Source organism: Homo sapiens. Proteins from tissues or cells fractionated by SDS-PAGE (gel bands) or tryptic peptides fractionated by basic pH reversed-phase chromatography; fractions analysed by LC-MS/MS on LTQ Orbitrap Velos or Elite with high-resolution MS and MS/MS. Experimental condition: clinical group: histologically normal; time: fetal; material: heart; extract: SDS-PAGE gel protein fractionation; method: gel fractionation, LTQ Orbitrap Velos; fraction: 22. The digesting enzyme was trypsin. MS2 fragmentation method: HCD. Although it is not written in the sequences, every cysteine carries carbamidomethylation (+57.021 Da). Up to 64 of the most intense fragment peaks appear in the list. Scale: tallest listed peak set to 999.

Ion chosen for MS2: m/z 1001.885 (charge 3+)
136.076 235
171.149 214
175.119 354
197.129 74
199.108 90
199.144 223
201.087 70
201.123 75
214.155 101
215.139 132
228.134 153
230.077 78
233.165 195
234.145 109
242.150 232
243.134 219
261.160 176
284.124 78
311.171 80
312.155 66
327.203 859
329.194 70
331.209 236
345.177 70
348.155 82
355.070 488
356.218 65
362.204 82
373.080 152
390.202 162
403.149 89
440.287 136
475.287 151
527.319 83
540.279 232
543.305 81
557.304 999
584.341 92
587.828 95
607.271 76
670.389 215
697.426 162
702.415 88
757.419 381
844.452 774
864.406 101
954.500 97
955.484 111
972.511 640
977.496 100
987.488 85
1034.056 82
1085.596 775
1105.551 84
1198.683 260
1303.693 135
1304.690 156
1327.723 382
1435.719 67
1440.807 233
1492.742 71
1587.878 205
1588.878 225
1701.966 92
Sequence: VVQISGLSATFAEIFLEIIQSSLPEGVR (confidence 99%)
PTMs: none
Theoretical neutral mass: 3002.6328 Da
Share of listed intensity explained: 79%
Protein match: Large ribosomal subunit protein mL48 (MRPL48, Q96GC5)
Protein positions: 156-183
Residues whose order the peaks leave open: S8-E13, P24-E25, G26-V27
Fragment ions: {"a(2)": 171.149, "y(1)": 175.119, "b(2)": 199.144, "internal AE": 201.087, "internal IS": 201.123, "internal QI-CO": 214.155, "internal EI-CO": 215.139, "internal VQ": 228.134, "internal IF-CO": 233.165, "internal QI": 242.150, "internal EI": 243.134, "internal IF": 261.160, "internal PEG": 284.124, "b(3)": 327.203, "y(3)": 331.209, "internal SGLS": 345.177, "internal FAE": 348.155, "internal LEI": 356.218, "internal EIF": 390.202, "b(4)": 440.287, "b(5)": 527.319, "y(5)-NH3": 540.279, "y(10)(2+)": 543.305, "y(5)": 557.304, "b(6)": 584.341, "y(6)": 670.389, "b(7)": 697.426, "y(7)": 757.419, "y(8)": 844.452, "y(9)-H2O": 954.500, "y(9)-NH3": 955.484, "y(9)": 972.511, "y(10)": 1085.596, "y(11)": 1198.683, "b(13)": 1303.693, "b(13)+i": 1304.690, "y(12)": 1327.723, "y(13)": 1440.807, "y(14)": 1587.878, "y(14)+i": 1588.878}